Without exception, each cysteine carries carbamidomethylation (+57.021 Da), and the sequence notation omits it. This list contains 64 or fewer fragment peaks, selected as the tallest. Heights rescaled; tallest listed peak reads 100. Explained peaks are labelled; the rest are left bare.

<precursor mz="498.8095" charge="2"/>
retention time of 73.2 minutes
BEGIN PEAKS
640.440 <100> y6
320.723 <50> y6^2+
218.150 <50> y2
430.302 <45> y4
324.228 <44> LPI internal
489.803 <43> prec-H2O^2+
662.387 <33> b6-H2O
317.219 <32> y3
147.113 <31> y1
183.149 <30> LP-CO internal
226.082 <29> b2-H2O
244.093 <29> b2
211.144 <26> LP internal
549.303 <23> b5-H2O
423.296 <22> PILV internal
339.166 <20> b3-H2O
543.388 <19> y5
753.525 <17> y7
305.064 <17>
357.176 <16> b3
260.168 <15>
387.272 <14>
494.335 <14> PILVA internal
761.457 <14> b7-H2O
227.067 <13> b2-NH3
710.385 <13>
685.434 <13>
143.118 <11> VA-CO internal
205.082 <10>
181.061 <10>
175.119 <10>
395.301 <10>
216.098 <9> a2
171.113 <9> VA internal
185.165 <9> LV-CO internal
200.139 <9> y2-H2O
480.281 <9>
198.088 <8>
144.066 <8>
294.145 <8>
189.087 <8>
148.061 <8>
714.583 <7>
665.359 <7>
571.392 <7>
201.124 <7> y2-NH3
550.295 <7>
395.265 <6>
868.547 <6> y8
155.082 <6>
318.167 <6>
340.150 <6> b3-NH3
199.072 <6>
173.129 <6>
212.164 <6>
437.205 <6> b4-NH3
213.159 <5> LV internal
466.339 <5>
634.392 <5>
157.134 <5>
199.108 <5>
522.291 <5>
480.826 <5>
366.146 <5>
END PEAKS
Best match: QDLPILVAK 99%
Modified residues: none | Formula: C46H81N11O13 | Theoretical neutral mass: 995.6015 Da | Share of listed intensity explained: 75% | Protein: Neurocan core protein (Ncan, P55066) | Organism: Mus musculus | Observed mass: 995.604 Da | Order not shown by the fragments: none

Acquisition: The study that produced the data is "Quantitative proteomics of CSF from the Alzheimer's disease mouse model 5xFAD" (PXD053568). The sample is from Mus musculus. The study tests how amyloid pathology in the 5xFAD Alzheimer's disease mouse model changes the cerebrospinal fluid proteome, using an improved CSF collection method. CSF from 7-month-old 5xFAD mice and wild-type littermates (n = 5 each) was analysed by label-free LC-MS/MS with both data-dependent and data-independent acquisition. Sample details: material: cerebrospinal fluid. Digested with trypsin. Measured on Q Exactive HF (HCD).